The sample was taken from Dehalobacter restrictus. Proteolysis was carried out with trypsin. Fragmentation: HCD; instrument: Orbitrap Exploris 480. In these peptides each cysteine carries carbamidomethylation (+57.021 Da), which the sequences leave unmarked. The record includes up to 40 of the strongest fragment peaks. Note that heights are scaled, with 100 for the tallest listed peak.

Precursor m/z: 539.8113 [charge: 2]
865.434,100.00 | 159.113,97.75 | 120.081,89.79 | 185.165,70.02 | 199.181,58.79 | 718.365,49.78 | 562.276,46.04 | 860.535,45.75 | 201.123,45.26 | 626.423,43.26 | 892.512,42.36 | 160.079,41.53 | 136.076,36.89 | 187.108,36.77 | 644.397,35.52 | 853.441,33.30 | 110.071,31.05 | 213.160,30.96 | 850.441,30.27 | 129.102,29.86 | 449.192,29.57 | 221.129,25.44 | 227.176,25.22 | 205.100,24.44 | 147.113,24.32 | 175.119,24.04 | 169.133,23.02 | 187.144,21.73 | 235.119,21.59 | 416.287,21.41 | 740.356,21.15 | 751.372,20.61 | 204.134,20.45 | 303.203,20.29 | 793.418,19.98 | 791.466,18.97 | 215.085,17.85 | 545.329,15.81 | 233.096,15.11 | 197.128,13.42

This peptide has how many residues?
The peptide has 10 residues.

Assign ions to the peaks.
y1 147.113 | y3 303.203 | y4 416.287 | y5 545.329 | y6 644.397 | y7 791.466 | y8 892.512 | b2 187.108 | y1-H2O 129.102 | a2 159.113 | imm(F) 120.081

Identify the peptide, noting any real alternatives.
SVTFVELGVK
Posterior probability: 99%
Likely co-fragmented peptide: IVFGVIGCGR, charge 2, m/z 539.30; its peaks: y1 175.119 | b2 213.160 | y4 449.192 | y5 562.276 | y7 718.365 | y8 865.434